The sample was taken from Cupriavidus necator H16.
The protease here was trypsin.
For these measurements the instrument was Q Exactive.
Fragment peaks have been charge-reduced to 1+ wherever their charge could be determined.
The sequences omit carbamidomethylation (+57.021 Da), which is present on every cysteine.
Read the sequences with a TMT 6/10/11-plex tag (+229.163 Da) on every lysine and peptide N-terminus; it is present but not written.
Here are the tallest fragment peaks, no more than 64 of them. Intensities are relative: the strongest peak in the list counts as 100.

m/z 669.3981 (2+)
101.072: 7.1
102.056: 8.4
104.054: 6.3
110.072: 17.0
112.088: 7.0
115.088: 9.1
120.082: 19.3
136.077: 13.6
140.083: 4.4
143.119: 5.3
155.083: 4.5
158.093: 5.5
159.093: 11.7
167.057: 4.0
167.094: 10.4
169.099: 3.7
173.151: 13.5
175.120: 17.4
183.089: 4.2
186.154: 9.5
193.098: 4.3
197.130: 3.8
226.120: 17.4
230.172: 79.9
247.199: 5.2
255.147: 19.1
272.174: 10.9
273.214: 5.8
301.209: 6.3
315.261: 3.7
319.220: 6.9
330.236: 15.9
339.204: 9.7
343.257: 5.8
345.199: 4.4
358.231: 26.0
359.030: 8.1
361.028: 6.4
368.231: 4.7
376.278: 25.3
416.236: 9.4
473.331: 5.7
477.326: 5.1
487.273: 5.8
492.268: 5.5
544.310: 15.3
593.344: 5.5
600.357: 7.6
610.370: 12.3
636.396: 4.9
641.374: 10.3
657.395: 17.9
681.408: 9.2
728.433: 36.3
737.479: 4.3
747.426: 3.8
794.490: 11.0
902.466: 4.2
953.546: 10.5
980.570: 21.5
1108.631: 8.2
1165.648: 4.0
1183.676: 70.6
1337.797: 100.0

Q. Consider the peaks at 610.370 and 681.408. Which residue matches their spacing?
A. The peaks are 71.038 apart, matching alanine (A) with residue mass 71.037.

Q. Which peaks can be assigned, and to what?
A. 175.12 y1 +R; 272.17 y2 +P; 610.37 y5 +PQL; 681.41 y6 +A; 794.49 y7 +L; 980.57 y8 +W; 358.23 b1 +Q; 544.31 b2 +W; 657.40 b3 +L; 728.43 b4 +A; 953.55 b6 +PQ; 158.09 y1-NH3; 255.15 y2-NH3; 368.23 y3-NH3; 593.34 y5-NH3; 330.24 a1; 1337.80 prec; 339.20 PQL internal; 101.07 imm(Q); 112.09 imm(R-NH3); 159.09 imm(W); 230.17 whole tag

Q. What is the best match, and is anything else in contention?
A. QWLAPQLPR
Match confidence: very strong

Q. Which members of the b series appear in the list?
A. b1, b2, b3, b4 and b6.

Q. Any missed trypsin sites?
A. No missed cleavages.

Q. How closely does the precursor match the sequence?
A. Taking 669.3982 as the calculated m/z, the error equals -0.1 ppm.